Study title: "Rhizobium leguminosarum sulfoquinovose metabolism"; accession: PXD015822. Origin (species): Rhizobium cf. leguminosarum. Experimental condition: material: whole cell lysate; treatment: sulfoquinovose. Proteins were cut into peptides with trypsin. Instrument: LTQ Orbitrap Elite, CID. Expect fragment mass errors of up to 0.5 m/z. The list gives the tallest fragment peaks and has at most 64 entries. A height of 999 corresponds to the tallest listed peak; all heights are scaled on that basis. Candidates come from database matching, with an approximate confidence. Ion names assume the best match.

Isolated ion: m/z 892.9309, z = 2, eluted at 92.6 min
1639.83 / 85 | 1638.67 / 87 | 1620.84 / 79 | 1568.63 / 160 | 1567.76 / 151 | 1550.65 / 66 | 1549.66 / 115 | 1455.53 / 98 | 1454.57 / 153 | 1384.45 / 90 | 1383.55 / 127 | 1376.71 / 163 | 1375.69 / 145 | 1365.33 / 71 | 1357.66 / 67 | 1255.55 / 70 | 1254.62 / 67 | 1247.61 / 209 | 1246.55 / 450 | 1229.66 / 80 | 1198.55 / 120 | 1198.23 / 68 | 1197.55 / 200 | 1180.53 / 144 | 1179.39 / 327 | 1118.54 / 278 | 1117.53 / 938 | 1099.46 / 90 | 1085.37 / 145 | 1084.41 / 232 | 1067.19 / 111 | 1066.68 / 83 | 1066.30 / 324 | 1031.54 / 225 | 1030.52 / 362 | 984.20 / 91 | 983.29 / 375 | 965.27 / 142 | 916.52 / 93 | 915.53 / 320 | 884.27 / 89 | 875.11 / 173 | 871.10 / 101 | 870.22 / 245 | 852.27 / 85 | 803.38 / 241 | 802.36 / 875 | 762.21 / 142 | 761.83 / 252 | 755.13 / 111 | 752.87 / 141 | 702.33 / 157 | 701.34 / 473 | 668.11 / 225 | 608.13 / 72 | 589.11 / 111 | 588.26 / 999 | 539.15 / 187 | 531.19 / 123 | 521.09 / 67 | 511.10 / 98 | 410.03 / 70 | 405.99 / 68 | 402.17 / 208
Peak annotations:
402.17 y4
531.19 y5 +E
588.26 y6 +G
701.34 y7 +L
802.36 y8 +T
915.53 y9 +L
1030.52 y10 +D
1117.53 y11 +S
1246.55 y12 +E
1375.69 y13 +E
761.83 y14²⁺ +F
410.03 b3 +FDF
539.15 b4 +E
668.11 b5 +E
755.13 b6 +S
870.22 b7 +D
983.29 b8 +L
1084.41 b9 +T
1197.55 b10 +L
1254.62 b11 +G
1383.55 b12 +E
1454.57 b13 +A
1567.76 b14 +I
1638.67 b15 +A
1229.66 y12-NH3
1357.66 y13-H2O
521.09 b4-H2O
852.27 b7-H2O
965.27 b8-H2O
1066.30 b9-H2O
1179.39 b10-H2O
1549.66 b14-H2O
511.10 a4
589.11 y6 13C
702.33 y7 13C
803.38 y8 13C
871.10 b7 13C
916.52 y9 13C
984.20 b8 13C
1031.54 y10 13C
1085.37 b9 13C
1118.54 y11 13C
1180.53 b10-H2O 13C
1247.61 y12 13C
1384.45 b12 13C
1455.53 b13 13C
1568.63 b14 13C
1639.83 b15 13C
Peptide candidates:
1. FDFEESDLTLGEAIAK (secure, 99%)
PTMs: none | Chemical formula: C80H121N17O29 | Theoretical neutral mass: 1783.8516 Da | Mass error: -2.4 ppm | Backbone bonds with an ion: 14 of 15 | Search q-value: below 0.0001 | Precursor neutral mass: 1783.847 Da | Order not shown by the fragments: F1-D2